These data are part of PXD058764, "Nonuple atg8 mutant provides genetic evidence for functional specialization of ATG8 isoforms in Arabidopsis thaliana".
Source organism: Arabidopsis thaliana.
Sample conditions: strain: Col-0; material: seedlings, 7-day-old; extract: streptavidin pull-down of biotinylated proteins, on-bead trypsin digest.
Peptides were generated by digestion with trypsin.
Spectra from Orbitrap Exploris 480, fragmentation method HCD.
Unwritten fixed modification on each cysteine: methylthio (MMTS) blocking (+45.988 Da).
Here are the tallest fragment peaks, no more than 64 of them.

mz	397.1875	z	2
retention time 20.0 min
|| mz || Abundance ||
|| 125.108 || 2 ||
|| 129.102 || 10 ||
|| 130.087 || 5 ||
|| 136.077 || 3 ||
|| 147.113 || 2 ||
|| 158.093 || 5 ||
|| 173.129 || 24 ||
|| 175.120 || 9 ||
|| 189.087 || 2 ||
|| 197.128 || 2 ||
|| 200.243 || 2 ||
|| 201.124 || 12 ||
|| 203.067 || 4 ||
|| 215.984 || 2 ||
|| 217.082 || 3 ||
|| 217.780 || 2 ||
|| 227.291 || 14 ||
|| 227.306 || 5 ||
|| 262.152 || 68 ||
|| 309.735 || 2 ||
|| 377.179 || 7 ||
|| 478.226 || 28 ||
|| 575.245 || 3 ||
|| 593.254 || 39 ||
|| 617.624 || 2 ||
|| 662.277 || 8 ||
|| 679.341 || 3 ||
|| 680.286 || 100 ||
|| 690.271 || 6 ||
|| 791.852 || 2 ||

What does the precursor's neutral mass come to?
The neutral mass is 792.360 Da, from (m/z − 1.00728) × 2.

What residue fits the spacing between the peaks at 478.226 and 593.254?
The spacing of 115.028 matches aspartate (D), whose residue mass is 115.027.

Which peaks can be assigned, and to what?
175.120 (y(1) +R); 262.152 (y(2) +S); 377.179 (y(3) +D); 478.226 (y(4) +T); 593.254 (y(5) +D); 680.286 (y(6) +S); 201.124 (b(2) +LS); 158.093 (y(1)-NH3); 575.245 (y(5)-H2O); 662.277 (y(6)-H2O); 173.129 (a(2)); 189.087 (DT-CO internal); 203.067 (SD internal); 217.082 (DT internal)

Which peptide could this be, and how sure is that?
LSDTDSR
How sure: almost certain, 99%

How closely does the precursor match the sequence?
The m/z calculates to 397.1880, so the error is -1.2 ppm.

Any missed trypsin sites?
It has none.

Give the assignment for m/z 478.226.
That's y(4) at m/z 478.226, in other words the last 4 residues (TDSR), charge 1+.

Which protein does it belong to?
Ras-related protein RABE1c (RABE1C, P28186), residues 181 to 187.